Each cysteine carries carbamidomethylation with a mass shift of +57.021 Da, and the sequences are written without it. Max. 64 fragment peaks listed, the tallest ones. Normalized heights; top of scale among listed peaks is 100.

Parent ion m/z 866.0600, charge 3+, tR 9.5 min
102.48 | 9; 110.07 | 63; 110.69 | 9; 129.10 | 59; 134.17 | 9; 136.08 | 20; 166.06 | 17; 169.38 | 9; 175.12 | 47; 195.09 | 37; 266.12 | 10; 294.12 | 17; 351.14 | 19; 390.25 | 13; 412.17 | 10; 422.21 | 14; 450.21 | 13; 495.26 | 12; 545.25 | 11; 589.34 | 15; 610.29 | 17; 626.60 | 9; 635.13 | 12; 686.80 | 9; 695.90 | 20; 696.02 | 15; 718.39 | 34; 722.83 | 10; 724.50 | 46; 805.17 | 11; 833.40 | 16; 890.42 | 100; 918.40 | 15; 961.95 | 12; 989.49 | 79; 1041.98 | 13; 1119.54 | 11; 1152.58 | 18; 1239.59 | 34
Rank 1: HQGVMVGM(ox)GQKDCYVGDEAQSKR
Estimated probability: 0.45
Other candidates: HQGVM(ox)VGMGQKDCYVGDEAQSKR, probability 0.45
Source protein: Beta-actin-like protein 2 (ACTBL2, Q562R1)
Organism: Homo sapiens
Peak annotations (first sequence):
102.48 | 9 [?]; 110.07 | 63 [imm. H]; 110.69 | 9 [?]; 129.10 | 59 [?]; 134.17 | 9 [?]; 136.08 | 20 [imm. Y]; 166.06 | 17 [?]; 169.38 | 9 [?]; 175.12 | 47 [y1+]; 195.09 | 37 [?]; 266.12 | 10 [b2+]; 294.12 | 17 [?]; 351.14 | 19 [?]; 390.25 | 13 [y3+]; 412.17 | 10 [?]; 422.21 | 14 [b4+]; 450.21 | 13 [?]; 495.26 | 12 [y9++]; 545.25 | 11 [?]; 589.34 | 15 [y5+]; 610.29 | 17 [?]; 626.60 | 9 [?]; 635.13 | 12 [?]; 686.80 | 9 [?]; 695.90 | 20 [?]; 696.02 | 15 [?]; 718.39 | 34 [y6+]; 722.83 | 10 [?]; 724.50 | 46 [?]; 805.17 | 11 [?]; 833.40 | 16 [y7+]; 890.42 | 100 [y8+]; 918.40 | 15 [?]; 961.95 | 12 [?]; 989.49 | 79 [y9+]; 1041.98 | 13 [?]; 1119.54 | 11 [?]; 1152.58 | 18 [y10+]; 1239.59 | 34 [?]

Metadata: The sample was prepared from Homo sapiens. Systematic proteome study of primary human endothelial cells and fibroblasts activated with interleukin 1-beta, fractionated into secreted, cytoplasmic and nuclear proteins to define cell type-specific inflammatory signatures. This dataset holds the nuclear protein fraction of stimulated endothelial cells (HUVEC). Recorded for this sample: strain: HUVEC (primary human umbilical vein endothelial cells); material: endothelial cells; treatment: interleukin 1-beta; extract: nuclear protein fraction; method: label-free DDA, Q Exactive. Protease used: trypsin. Precursor fragmentation: HCD.